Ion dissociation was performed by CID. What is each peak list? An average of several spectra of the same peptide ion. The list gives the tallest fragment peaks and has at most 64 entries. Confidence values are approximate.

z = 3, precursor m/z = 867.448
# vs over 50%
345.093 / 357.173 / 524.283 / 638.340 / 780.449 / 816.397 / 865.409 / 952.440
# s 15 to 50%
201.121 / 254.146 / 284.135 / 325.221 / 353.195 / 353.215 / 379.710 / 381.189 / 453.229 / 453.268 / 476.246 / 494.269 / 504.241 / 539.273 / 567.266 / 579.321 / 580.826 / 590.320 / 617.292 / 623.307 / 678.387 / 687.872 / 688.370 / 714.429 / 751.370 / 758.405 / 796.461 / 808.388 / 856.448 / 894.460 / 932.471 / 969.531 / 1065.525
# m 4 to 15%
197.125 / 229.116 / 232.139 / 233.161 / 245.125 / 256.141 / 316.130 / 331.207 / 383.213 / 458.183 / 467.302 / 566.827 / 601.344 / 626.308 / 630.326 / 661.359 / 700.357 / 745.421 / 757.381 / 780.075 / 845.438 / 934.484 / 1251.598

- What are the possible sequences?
  1) VEQFPVGVLPPWWLSGGGAEYVGR | 0.99

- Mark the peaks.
  232.14 [y2], 331.21 [y3], 494.27 [y4], 623.31 [y5], 751.37 [y7], 808.39 [y8], 865.41 [y9], 952.44 [y10], 1065.53 [y11], 1251.60 [y12], 626.31 [y12^2+], 816.40 [y15^2+], 229.12 [b2], 357.17 [b3], 504.24 [b4], 700.36 [b6], 757.38 [b7], 856.45 [b8], 969.53 [b9], 201.12 [a2], 476.25 [a4], 197.13 [internal PV], 245.13 [internal FP], 254.15 [internal PVG], 256.14 [internal PW-CO], 284.14 [internal PW], 353.22 [internal PVGV], 381.19 [internal PPW], 567.27 [internal PPWW]

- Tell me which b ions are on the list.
  b2, b3, b4, b6, b7, b8 and b9.

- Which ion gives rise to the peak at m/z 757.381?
  m/z: 757.381 | Ion: b7 | Description: the first 7 residues (VEQFPVG), charge 1+